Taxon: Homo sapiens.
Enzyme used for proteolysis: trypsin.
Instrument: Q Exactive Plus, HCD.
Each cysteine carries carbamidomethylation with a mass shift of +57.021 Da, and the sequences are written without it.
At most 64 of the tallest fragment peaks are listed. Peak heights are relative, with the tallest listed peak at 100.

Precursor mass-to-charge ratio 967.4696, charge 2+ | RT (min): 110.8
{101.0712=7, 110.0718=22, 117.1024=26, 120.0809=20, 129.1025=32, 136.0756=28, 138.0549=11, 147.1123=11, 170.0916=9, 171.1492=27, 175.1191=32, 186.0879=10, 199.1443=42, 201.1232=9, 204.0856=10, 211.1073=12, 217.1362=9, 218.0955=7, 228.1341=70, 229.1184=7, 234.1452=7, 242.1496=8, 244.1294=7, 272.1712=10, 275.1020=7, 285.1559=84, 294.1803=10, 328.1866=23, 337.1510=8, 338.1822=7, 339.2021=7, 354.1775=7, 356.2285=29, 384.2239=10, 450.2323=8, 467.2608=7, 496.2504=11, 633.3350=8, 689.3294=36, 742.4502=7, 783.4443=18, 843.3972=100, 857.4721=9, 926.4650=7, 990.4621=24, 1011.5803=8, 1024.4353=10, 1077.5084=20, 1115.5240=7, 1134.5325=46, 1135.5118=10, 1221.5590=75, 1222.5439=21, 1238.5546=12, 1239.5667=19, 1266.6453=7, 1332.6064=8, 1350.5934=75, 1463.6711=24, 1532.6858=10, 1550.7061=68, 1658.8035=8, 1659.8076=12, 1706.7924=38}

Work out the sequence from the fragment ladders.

The precursor at m/z 967.4696, charge 2+, has a neutral mass of 1932.925 Da.

In the y series, reading runs from the C-terminus and begins at water plus a proton (19.018):
y1 175.1191: +156.1013 = R
y2 338.1822: +163.0631 = Y
y4 496.2504: +158.0682 = perhaps A + S, or G + T (order unknown)
y? 843.3972: +347.1468 = residues not identified by this step
y? 990.4621: +147.0649 = F
y? 1077.5084: +87.0463 = S
y? 1134.5325: +57.0241 = G
y? 1221.5590: +87.0265 = S
y? 1350.5934: +129.0344 = E
y? 1463.6711: +113.0777 = L/I
y? 1550.7061: +87.0350 = S
y? 1706.7924: +156.0863 = perhaps R, or G + V (order unknown)
Step from the final y ion to the whole peptide (MH+): 227.14 = perhaps A + R, or L/I + N, or Q + V (order unknown)

b fragments, read from the N-terminus, starting with one proton (1.007):
b2 228.1341: +227.1268 = perhaps A + R, or L/I + N, or Q + V (order unknown)
b3 285.1559: +57.0218 = G
b4 384.2239: +99.0680 = V

These singly charged ions give only part of the sequence: <227.1268>GVSLESGSF<347.1468><158.0682>YR. L = Leu or Ile.

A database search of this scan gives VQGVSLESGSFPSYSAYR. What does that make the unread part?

VQ weighs 227.127, for the gap of 227.1268.
PSY weighs 347.148, for the gap of 347.1468.
SA weighs 158.069, for the gap of 158.0682.
The peptide's calculated mass is 1932.922 Da.

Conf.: 0.99
Annotated peaks: {"843.3972": "y7", "285.1559": "b3", "1350.5934": "y12", "1221.5590": "y11", "228.1341": "b2", "1550.7061": "y14", "1134.5325": "y10", "1706.7924": "y16", "175.1191": "y1", "356.2285": "a4", "136.0756": "imm(Y)", "990.4621": "y8", "1463.6711": "y13", "120.0809": "imm(F)", "1077.5084": "y9", "211.1073": "b2-NH3", "496.2504": "y4", "1532.6858": "y14-H2O", "186.0879": "int(QG)", "384.2239": "b4", "201.1232": "int(SL)", "244.1294": "int(GVS)", "101.0712": "imm(Q)", "926.4650": "b10-H2O", "338.1822": "y2"}